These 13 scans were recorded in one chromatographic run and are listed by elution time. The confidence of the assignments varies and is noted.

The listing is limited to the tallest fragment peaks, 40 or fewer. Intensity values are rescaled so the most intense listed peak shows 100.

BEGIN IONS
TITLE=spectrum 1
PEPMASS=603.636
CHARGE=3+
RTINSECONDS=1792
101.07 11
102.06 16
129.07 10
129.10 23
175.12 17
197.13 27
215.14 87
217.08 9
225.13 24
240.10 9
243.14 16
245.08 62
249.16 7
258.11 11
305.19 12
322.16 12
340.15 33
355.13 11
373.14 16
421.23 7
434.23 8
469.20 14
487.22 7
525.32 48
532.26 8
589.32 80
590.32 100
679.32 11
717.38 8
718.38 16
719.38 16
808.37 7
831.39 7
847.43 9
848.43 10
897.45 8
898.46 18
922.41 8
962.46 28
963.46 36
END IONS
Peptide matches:
  KQEEKEINEFENNR picked at isotope +2 (90%)
Calculated mass: 1805.8544 Da
Matched intensity: 10%
Ion assignments:
m/z 175.12: y1
m/z 532.26: y4
m/z 679.32: y5
m/z 808.37: y6
m/z 922.41: y7
m/z 831.39: y13-NH3 2+
m/z 101.07: Q immonium
m/z 102.06: E immonium

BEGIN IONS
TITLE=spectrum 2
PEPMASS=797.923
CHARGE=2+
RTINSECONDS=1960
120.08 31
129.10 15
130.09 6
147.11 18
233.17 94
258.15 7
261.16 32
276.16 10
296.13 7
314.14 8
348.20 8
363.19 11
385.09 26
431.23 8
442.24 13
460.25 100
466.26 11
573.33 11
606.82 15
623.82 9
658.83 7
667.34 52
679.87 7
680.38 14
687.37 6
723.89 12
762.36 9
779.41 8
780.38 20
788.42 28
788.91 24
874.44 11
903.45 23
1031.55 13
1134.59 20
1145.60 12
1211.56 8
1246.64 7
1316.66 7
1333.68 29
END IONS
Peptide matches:
  FISTNKDTNLPSEK picked at isotope +1 (99%)
Calculated mass: 1592.8046 Da
Matched intensity: 83%
Ion assignments:
m/z 147.11: y1
m/z 276.16: y2
m/z 363.19: y3
m/z 460.25: y4
m/z 573.33: y5
m/z 687.37: y6
m/z 788.42: y7
m/z 903.45: y8
m/z 1031.55: y9
m/z 1145.60: y10
m/z 1246.64: y11
m/z 623.82: y11 2+
m/z 1333.68: y12
m/z 667.34: y12 2+
m/z 723.89: y13 2+
m/z 261.16: b2
m/z 348.20: b3
m/z 1134.59: b10
m/z 129.10: y1-H2O
m/z 130.09: y1-NH3
m/z 258.15: y2-H2O
m/z 442.24: y4-H2O
m/z 1316.66: y12-NH3
m/z 658.83: y12-NH3 2+
m/z 431.23: b4-H2O
m/z 233.17: a2
m/z 788.91: precursor-NH3 2+
m/z 296.13: internal PSE-H2O
m/z 314.14: internal PSE
m/z 120.08: F immonium

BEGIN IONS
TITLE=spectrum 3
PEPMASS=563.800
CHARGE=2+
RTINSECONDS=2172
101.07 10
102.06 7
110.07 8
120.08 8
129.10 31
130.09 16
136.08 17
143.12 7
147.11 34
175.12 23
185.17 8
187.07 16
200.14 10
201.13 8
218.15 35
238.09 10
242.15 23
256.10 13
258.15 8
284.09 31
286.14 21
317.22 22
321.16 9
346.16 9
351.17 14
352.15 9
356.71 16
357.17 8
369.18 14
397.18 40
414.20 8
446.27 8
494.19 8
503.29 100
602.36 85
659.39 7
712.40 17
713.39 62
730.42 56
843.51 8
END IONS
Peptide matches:
  N[-17.0265]GEIQVGEVAK (70%)
Ion assignments:
m/z 147.11: y1
m/z 218.15: y2
m/z 317.22: y3
m/z 446.27: y4
m/z 503.29: y5
m/z 602.36: y6
m/z 730.42: y7
m/z 843.51: y8
m/z 284.09: b3
m/z 397.18: b4
m/z 129.10: y1-H2O
m/z 130.09: y1-NH3
m/z 200.14: y2-H2O
m/z 201.13: y2-NH3
m/z 712.40: y7-H2O
m/z 713.39: y7-NH3
m/z 356.71: y7-H2O 2+
m/z 256.10: a3
m/z 369.18: a4
m/z 187.07: internal GE
m/z 242.15: internal IQ
m/z 286.14: internal VGE
m/z 414.20: internal QVGE
m/z 101.07: Q immonium
m/z 102.06: E immonium

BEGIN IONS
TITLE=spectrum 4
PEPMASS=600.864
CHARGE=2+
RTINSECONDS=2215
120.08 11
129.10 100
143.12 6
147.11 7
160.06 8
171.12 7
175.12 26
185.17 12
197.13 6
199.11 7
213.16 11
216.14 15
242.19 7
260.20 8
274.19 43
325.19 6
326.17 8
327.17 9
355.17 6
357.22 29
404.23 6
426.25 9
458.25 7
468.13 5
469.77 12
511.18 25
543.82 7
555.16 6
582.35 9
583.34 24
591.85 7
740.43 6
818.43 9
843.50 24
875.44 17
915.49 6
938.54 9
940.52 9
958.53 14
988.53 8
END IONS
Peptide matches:
  KLDPVQATSKI picked at isotope +1 (65%)
Ion assignments:
m/z 260.20: y2
m/z 843.50: y8
m/z 958.53: y9
m/z 242.19: b2
m/z 357.22: b3
m/z 940.52: b9

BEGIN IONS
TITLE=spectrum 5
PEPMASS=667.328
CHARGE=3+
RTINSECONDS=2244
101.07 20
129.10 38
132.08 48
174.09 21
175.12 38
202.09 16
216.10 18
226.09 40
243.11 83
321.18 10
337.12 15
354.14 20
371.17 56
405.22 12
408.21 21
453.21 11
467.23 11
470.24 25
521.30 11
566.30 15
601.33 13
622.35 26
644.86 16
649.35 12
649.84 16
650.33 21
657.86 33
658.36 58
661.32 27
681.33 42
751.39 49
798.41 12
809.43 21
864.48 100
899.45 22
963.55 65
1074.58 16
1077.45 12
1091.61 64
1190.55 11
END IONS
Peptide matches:
  NSSDSRTEEALKDVYER picked at isotope +1 (99%)
Calculated mass: 1997.9290 Da
Matched intensity: 22%
Ion assignments:
m/z 175.12: y1
m/z 467.23: y3
m/z 566.30: y4
m/z 681.33: y5
m/z 809.43: y6
m/z 405.22: y6 2+
m/z 798.41: y13 2+
m/z 899.45: y15 2+
m/z 202.09: b2
m/z 1077.45: b10
m/z 1190.55: b11
m/z 174.09: a2
m/z 661.32: precursor-NH3 3+

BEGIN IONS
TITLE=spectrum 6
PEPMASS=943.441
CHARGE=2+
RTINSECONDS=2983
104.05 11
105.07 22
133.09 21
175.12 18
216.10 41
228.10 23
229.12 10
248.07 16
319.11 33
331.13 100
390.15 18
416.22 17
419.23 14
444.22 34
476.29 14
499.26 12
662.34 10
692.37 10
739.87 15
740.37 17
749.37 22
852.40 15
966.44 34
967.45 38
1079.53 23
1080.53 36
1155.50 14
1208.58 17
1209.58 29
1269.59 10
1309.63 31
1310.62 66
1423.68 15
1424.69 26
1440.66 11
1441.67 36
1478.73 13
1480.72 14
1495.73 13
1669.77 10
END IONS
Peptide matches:
  SQDLMTELNC[+57.0215]SESTIR picked at isotope +2 (85%)
  SQDLMTELN[+0.9840]C[+57.0215]SESTIR picked at isotope +1 (15%)
Either deamidation, or the instrument picked a heavier isotope.
Calculated mass: 1882.8401 Da
Matched intensity: 63%
Ion assignments under the best match:
m/z 175.12: y1
m/z 476.29: y4
m/z 692.37: y6
m/z 852.40: y7
m/z 966.44: y8
m/z 1079.53: y9
m/z 1208.58: y10
m/z 1309.63: y11
m/z 1440.66: y12
m/z 216.10: b2
m/z 331.13: b3
m/z 444.22: b4
m/z 416.22: a4
m/z 104.05: M immonium
m/z 967.45: y8 isotope
m/z 1080.53: y9 isotope
m/z 1209.58: y10 isotope
m/z 1310.62: y11 isotope
m/z 1441.67: y12 isotope

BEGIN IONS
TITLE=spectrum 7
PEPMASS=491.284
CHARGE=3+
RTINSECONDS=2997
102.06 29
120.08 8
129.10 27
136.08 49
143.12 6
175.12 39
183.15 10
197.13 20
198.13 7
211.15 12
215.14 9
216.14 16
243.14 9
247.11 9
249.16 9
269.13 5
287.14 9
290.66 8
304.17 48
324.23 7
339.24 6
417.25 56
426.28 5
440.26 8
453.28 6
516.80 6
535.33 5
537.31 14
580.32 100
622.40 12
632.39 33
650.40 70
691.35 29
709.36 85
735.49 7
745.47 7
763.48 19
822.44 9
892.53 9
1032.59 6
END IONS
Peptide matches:
  [-18.0106]-ELSKPLIEYIER (65%)
Ion assignments:
m/z 175.12: y1
m/z 304.17: y2
m/z 417.25: y3
m/z 580.32: y4
m/z 290.66: y4 2+
m/z 709.36: y5
m/z 822.44: y6
m/z 1032.59: y8
m/z 516.80: y8 2+
m/z 440.26: b4
m/z 537.31: b5
m/z 650.40: b6
m/z 763.48: b7
m/z 892.53: b8
m/z 287.14: y2-NH3
m/z 691.35: y5-H2O
m/z 632.39: b6-H2O
m/z 745.47: b7-H2O
m/z 197.13: a2
m/z 622.40: a6
m/z 735.49: a7
m/z 183.15: internal PL-CO
m/z 198.13: internal SK-H2O
m/z 211.15: internal PL
m/z 215.14: internal IE-CO
m/z 216.14: internal SK
m/z 243.14: internal IE
m/z 324.23: internal PLI
m/z 339.24: internal KPL
m/z 426.28: internal LSKP
m/z 453.28: internal PLIE
m/z 102.06: E immonium
m/z 136.08: Y immonium

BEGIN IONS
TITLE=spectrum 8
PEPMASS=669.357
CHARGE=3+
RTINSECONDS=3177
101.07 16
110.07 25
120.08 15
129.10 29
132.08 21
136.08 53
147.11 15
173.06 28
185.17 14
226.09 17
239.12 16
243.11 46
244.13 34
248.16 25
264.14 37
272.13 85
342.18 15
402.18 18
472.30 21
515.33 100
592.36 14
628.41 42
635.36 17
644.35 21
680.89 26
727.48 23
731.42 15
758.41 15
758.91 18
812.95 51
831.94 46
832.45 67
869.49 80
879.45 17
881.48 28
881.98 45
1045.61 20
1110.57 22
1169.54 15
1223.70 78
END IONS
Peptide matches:
  NQVFIDNPDRLGAFIER picked at isotope +2 (90%)
Calculated mass: 2003.0225 Da
Matched intensity: 28%
Ion assignments:
m/z 635.36: y5
m/z 644.35: y11 2+
m/z 758.41: y13 2+
m/z 831.94: y14 2+
m/z 881.48: y15 2+
m/z 243.11: b2
m/z 342.18: b3
m/z 226.09: b2-NH3
m/z 101.07: Q immonium
m/z 120.08: F immonium
m/z 758.91: y13 2+ isotope
m/z 832.45: y14 2+ isotope
m/z 881.98: y15 2+ isotope

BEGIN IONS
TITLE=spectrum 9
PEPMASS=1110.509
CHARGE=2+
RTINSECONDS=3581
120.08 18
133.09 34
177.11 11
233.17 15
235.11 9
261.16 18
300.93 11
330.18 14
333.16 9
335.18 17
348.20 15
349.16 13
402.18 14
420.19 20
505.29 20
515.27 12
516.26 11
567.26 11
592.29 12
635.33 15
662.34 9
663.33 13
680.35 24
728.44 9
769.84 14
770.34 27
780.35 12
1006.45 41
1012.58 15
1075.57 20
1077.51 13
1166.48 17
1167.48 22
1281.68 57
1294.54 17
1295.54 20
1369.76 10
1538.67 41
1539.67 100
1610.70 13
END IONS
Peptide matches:
  LFSFNAPFGAC[+57.0215]PEC[+57.0215]DGLGMK picked at isotope +2 (90%)
Calculated mass: 2216.9693 Da
Matched intensity: 65%
Ion assignments:
m/z 335.18: y3
m/z 505.29: y5
m/z 780.35: y7
m/z 1006.45: y9
m/z 1166.48: y10
m/z 1294.54: y12
m/z 1538.67: y14
m/z 769.84: y14 2+
m/z 261.16: b2
m/z 348.20: b3
m/z 680.35: b6
m/z 330.18: b3-H2O
m/z 592.29: b5-NH3
m/z 662.34: b6-H2O
m/z 233.17: a2
m/z 333.16: internal FNA
m/z 349.16: internal SFN
m/z 420.19: internal SFNA
m/z 120.08: F immonium
m/z 770.34: y14 2+ isotope
m/z 1167.48: y10 isotope
m/z 1295.54: y12 isotope
m/z 1539.67: y14 isotope

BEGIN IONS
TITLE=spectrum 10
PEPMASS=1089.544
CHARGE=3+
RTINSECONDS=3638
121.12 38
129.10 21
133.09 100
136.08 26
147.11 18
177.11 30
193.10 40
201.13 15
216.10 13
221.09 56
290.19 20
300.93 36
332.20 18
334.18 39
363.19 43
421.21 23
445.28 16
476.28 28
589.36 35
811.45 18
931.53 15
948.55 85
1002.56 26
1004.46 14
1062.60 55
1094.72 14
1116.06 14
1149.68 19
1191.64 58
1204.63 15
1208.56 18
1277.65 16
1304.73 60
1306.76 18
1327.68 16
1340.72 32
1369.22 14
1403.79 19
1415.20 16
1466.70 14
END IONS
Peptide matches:
  GYLSQYM[+15.9949]VTDNDKMEAVLENPYVLITDK picked at isotope +1 (55%)
  GYLSQYMVTDNDKM[+15.9949]EAVLENPYVLITDK picked at isotope +1 (30%)
Positional isomers that this scan does not fully resolve.
Ion assignments under the best match:
m/z 147.11: y1
m/z 363.19: y3
m/z 476.28: y4
m/z 589.36: y5
m/z 948.55: y8
m/z 1062.60: y9
m/z 1191.64: y10
m/z 1304.73: y11
m/z 1403.79: y12
m/z 1277.65: y22 2+
m/z 221.09: b2
m/z 334.18: b3
m/z 421.21: b4
m/z 129.10: y1-H2O
m/z 931.53: y8-NH3
m/z 193.10: a2
m/z 201.13: internal LS
m/z 216.10: internal SQ
m/z 136.08: Y immonium

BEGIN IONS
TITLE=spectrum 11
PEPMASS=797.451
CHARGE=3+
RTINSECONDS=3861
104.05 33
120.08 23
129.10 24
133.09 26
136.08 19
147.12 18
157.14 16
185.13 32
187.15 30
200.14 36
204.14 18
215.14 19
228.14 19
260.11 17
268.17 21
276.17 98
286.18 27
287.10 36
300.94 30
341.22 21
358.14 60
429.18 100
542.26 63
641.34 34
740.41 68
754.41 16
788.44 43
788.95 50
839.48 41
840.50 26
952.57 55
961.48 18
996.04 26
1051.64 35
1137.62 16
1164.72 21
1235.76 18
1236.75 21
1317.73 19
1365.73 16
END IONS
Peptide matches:
  LATIDVEAPLEVTVDDLVYKGK picked at isotope +2 (90%)
Calculated mass: 2387.2836 Da
Matched intensity: 19%
Ion assignments:
m/z 147.12: y1
m/z 204.14: y2
m/z 1137.62: y10
m/z 1365.73: y12
m/z 788.44: y14 2+
m/z 185.13: b2
m/z 286.18: b3
m/z 129.10: y1-H2O
m/z 268.17: b3-H2O
m/z 157.14: a2
m/z 136.08: Y immonium

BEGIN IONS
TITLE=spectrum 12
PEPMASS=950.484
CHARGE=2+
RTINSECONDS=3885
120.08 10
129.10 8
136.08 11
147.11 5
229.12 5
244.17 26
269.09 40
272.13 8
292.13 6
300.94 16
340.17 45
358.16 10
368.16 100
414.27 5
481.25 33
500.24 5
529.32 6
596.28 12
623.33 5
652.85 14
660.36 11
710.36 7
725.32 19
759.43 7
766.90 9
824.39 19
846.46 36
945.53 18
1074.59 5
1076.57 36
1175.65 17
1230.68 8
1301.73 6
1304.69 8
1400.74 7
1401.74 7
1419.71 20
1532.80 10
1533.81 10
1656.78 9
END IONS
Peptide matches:
  N[-17.0265]NGVIDEVMVSVMREPK (35%)
  NN[-17.0265]GVIDEVMVSVMREPK (35%)
Positional isomers that this scan does not fully resolve.
Ion assignments under the best match:
m/z 147.11: y1
m/z 244.17: y2
m/z 529.32: y4
m/z 660.36: y5
m/z 759.43: y6
m/z 846.46: y7
m/z 945.53: y8
m/z 1076.57: y9
m/z 1175.65: y10
m/z 1304.69: y11
m/z 652.85: y11 2+
m/z 1419.71: y12
m/z 710.36: y12 2+
m/z 1532.80: y13
m/z 766.90: y13 2+
m/z 269.09: b3
m/z 368.16: b4
m/z 481.25: b5
m/z 596.28: b6
m/z 725.32: b7
m/z 824.39: b8
m/z 1656.78: b15
m/z 129.10: y1-H2O
m/z 340.17: a4
m/z 229.12: internal ID
m/z 358.16: internal IDE
m/z 1533.81: y13 isotope

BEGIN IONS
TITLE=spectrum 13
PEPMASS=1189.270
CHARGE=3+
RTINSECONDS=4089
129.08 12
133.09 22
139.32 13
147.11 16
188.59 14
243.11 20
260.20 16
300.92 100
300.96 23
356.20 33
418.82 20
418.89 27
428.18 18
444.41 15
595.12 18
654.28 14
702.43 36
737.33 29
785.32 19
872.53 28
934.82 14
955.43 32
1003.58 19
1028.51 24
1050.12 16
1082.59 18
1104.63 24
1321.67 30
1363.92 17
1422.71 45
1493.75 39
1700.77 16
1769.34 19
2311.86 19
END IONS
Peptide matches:
  QSPDPEM[+15.9949]GIGFENALIQNIATGC[+57.0215]TMGINQSLLK picked at isotope +2 (80%)
Ion assignments:
m/z 147.11: y1
m/z 260.20: y2
m/z 702.43: y6
m/z 872.53: y8
m/z 1003.58: y9
m/z 1104.63: y10
m/z 1321.67: y12
m/z 1422.71: y13
m/z 1493.75: y14
m/z 428.18: b4
m/z 654.28: b6
m/z 356.20: internal IQN

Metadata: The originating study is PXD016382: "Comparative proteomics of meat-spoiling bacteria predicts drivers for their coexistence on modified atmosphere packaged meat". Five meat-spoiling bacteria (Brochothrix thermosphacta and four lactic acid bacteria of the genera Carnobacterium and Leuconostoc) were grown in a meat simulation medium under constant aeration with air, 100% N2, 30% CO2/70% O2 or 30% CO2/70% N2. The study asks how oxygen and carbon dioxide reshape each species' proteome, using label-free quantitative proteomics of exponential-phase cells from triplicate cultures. Sample details: material: bacterial cells; medium: meat simulation medium; time: exponential growth phase. Protease: trypsin. Fragmentation was carried out by HCD, with Q Exactive HF-X as the instrument.